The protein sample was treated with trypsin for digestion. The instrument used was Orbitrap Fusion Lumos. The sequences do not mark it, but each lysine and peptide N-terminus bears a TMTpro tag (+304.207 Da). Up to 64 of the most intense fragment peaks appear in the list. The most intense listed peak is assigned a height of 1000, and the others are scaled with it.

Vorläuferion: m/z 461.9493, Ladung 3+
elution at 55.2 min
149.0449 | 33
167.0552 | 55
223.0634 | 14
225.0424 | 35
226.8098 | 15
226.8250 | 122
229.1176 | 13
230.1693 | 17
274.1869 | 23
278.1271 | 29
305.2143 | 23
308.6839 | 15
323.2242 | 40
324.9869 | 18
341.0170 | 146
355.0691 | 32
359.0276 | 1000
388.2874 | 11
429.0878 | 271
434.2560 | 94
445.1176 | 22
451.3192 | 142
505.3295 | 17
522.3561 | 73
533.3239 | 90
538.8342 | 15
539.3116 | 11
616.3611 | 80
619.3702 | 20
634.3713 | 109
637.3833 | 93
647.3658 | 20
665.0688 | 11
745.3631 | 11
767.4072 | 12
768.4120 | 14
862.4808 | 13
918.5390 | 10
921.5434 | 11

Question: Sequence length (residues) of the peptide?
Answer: The peptide is 7 residues long.

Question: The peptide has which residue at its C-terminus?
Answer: K, that is, lysine.

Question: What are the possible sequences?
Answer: EVTLDAK
Conf.: 99%

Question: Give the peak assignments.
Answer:
451.3192  y1
522.3561  y2
637.3833  y3
434.2560  b1
533.3239  b2
634.3713  b3
862.4808  b5
619.3702  y3-18
616.3611  b3-18
505.3295  a2
305.2143  intact tag

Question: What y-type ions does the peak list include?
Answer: y1, y2 and y3.

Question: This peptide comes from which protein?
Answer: YceI protein (yceI, Q6MP59), residues 132 to 138.